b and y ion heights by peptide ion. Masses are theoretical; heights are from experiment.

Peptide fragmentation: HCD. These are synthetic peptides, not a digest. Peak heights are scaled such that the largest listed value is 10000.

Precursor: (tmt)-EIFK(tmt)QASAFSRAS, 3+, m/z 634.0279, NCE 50
106.05 (500) = y1+
177.09 (500) = y2+
333.19 (900) = y3+
359.21 (10000) = b1+
420.22 (700) = y4+
472.30 (4500) = b2+
488.82 (1899) = b4++
552.84 (1700) = b5++
567.29 (700) = y5+
588.36 (1400) = b6++
619.37 (2100) = b3+
631.88 (1600) = b7++
638.33 (900) = y6+
667.40 (600) = b8++
725.36 (600) = y7+
796.39 (800) = y8+
924.45 (400) = y9+

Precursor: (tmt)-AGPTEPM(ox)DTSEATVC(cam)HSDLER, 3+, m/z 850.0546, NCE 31
175.12 (900) = y1+
301.21 (400) = b1+
358.23 (300) = b2+
378.69 (400) = y6++
417.25 (1100) = y3+
458.70 (1000) = y7++
508.23 (400) = y8++
532.27 (800) = y4+
556.33 (1100) = b4+
558.76 (800) = y9++
594.28 (1000) = y10++
619.30 (1500) = y5+
658.80 (400) = y11++
685.37 (10000) = b5+
702.31 (400) = y12++
752.84 (1400) = y13++
756.36 (1500) = y6+
810.35 (300) = y14++
916.39 (4700) = y7+
929.46 (400) = b7+
932.40 (1700) = y16++
1015.46 (2000) = y8+
1044.49 (1300) = b8+
1066.46 (300) = b18++
1116.51 (3301) = y9+
1145.53 (400) = b9+
1187.55 (2200) = y10+
1316.59 (900) = y11+
1403.62 (1400) = y12+

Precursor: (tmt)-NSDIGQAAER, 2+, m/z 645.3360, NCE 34
175.12 (6401) = y1+
304.16 (300) = y2+
344.21 (2000) = b1+
375.20 (300) = y3+
431.25 (800) = b2+
446.24 (400) = y4+
546.27 (10000) = b3+
631.32 (1600) = y6+
659.36 (3101) = b4+
716.38 (1500) = b5+
744.40 (9502) = y7+
844.44 (2500) = b6+
859.43 (1000) = y8+
915.47 (2300) = b7+
946.46 (1700) = y9+
986.51 (2000) = b8+
1115.55 (3301) = b9+

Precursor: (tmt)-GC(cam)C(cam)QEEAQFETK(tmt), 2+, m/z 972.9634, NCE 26
287.19 (900) = b1+
376.28 (6299) = y1+
447.22 (2400) = b2+
477.32 (10000) = y2+
606.37 (3501) = y3+
607.25 (1600) = b3+
735.31 (2200) = b4+
753.43 (4700) = y4+
864.35 (4700) = b5+
881.49 (3899) = y5+
952.53 (6899) = y6+
993.40 (6499) = b6+
1064.43 (4500) = b7+
1081.57 (4500) = y7+
1192.49 (5298) = b8+
1338.67 (1200) = y9+
1339.56 (3000) = b9+
1468.60 (6602) = b10+
1498.70 (1600) = y10+
1569.65 (2900) = b11+

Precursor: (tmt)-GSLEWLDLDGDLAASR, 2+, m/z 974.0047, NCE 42
175.12 (4700) = y1+
262.15 (1100) = y2+
287.19 (2500) = b1+
333.19 (1000) = y3+
374.22 (5801) = b2+
404.23 (1300) = y4+
487.31 (3201) = b3+
517.31 (10000) = y5+
616.35 (7798) = b4+
632.34 (300) = y6+
689.36 (5898) = y7+
802.43 (2300) = b5+
804.38 (400) = y8+
915.51 (700) = b6+
917.47 (2200) = y9+
1030.54 (2000) = b7+
1032.50 (500) = y10+
1143.62 (100) = b8+
1145.58 (300) = y11+
1258.65 (300) = b9+
1331.66 (300) = y12+
1430.70 (300) = b11+

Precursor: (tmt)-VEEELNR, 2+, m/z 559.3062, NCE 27
175.12 (10000) = y1+
289.16 (600) = y2+
329.24 (4399) = b1+
402.25 (7998) = y3+
458.28 (3301) = b2+
531.29 (5801) = y4+
587.32 (6201) = b3+
660.33 (3301) = y5+
716.37 (9600) = b4+
789.37 (2800) = y6+
829.45 (3899) = b5+
943.49 (4399) = b6+

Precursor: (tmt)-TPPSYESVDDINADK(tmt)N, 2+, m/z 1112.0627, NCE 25
331.22 (4700) = b1+
490.32 (2900) = y2+
605.35 (300) = y3+
612.36 (200) = b4+
676.38 (300) = y4+
775.42 (200) = b5+
790.43 (500) = y5+
903.51 (1200) = y6+
904.46 (600) = b6+
946.96 (10000) = y15++
991.49 (100) = b7+
1018.54 (1000) = y7+
1046.04 (1200) = b15++
1090.56 (700) = b8+
1133.56 (200) = y8+
1205.59 (600) = b9+
1319.66 (300) = y10+
1320.62 (600) = b10+
1733.81 (100) = b14+
1892.91 (200) = y15+

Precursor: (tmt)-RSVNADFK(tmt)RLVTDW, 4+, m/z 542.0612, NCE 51
193.64 (3899) = b1++
205.10 (2400) = y1+
237.16 (1700) = b2++
286.69 (400) = b3++
320.12 (1100) = y2+
343.71 (2900) = b4++
379.23 (1400) = b5++
386.27 (1000) = b1+
436.74 (10000) = b6++
459.61 (1801) = b8+++
473.30 (300) = b2+
510.28 (600) = b7++
549.33 (100) = b10+++
572.37 (400) = b3+
573.85 (200) = y7++
647.38 (300) = y8++
686.41 (500) = b4+
688.91 (600) = b8++
704.89 (200) = y9++
872.48 (1100) = b6+
1019.55 (200) = b7+

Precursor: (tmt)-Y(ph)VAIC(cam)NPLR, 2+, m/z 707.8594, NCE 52
175.12 (10000) = y1+
288.20 (500) = y2+
385.26 (2700) = y3+
473.20 (9502) = b1+
499.30 (700) = y4+
572.27 (6499) = b2+
643.31 (9902) = b3+
659.33 (400) = y5+
756.39 (1899) = b4+
772.41 (200) = y6+
916.42 (200) = b5+
1030.46 (200) = b6+

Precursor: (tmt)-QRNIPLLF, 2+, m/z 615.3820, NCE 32
166.09 (1000) = y1+
279.17 (2400) = y2+
358.23 (200) = b1+
371.23 (2000) = b4++
419.76 (2800) = b5++
476.30 (8901) = b6++
489.31 (1300) = y4+
514.33 (500) = b2+
532.84 (10000) = b7++
628.37 (300) = b3+
741.46 (1500) = b4+
872.54 (300) = y7+
951.59 (1899) = b6+
1064.68 (600) = b7+

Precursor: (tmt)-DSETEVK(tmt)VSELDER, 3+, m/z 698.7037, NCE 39
175.12 (3000) = y1+
304.16 (10000) = y2+
345.20 (1200) = b1+
419.19 (200) = y3+
432.23 (300) = b2+
532.27 (500) = y4+
561.27 (900) = b3+
602.84 (200) = y8++
624.35 (1600) = b7++
652.37 (400) = y9++
661.32 (100) = y5+
662.32 (500) = b4+
673.88 (700) = b8++
717.40 (500) = b9++
748.35 (500) = y6+
767.42 (300) = y11++
781.92 (1000) = b10++
791.36 (1200) = b5+
838.46 (300) = b11++
847.42 (400) = y7+
875.46 (500) = y13++
890.43 (500) = b6+
895.97 (2300) = b12++
960.50 (500) = b13++

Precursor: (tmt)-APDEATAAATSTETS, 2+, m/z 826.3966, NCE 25
106.05 (417) = y1+
207.10 (2500) = y2+
301.21 (1667) = b1+
336.14 (1459) = y3+
437.19 (1250) = y4+
513.29 (834) = b3+
524.22 (1250) = y5+
625.27 (2291) = y6+
642.33 (834) = b4+
696.30 (1876) = y7+
713.37 (1667) = b5+
814.41 (2291) = b6+
885.45 (5000) = b7+
956.49 (7085) = b8+
1027.53 (10000) = b9+
1128.57 (5834) = b10+
1215.61 (1667) = b11+
1316.65 (1459) = b12+
1445.70 (625) = b13+

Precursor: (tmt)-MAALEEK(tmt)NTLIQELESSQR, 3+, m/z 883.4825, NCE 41
175.12 (8198) = y1+
303.18 (1300) = y2+
361.21 (10000) = b1+
390.21 (1700) = y3+
432.25 (8999) = b2+
477.24 (7798) = y4+
503.28 (10000) = b3+
606.28 (2000) = y5+
616.37 (7500) = b4+
673.38 (4800) = b8++
719.37 (4800) = y6+
723.90 (6699) = b9++
745.41 (5000) = b5+
780.45 (5698) = b10++
836.99 (3101) = b11++
848.41 (1899) = y7+
874.45 (2900) = b6+
888.00 (1200) = y13++
901.02 (2000) = b12++
952.52 (800) = y14++
965.54 (1500) = b13++
976.47 (3701) = y8+
1017.04 (500) = y15++
1022.08 (400) = b14++
1073.58 (800) = y16++
1086.60 (300) = b15++
1089.55 (3201) = y9+
1109.10 (600) = y17++
1144.62 (700) = y18++
1202.64 (1801) = y10+
1237.66 (800) = b18++
1303.69 (1300) = y11+
1417.73 (1100) = y12+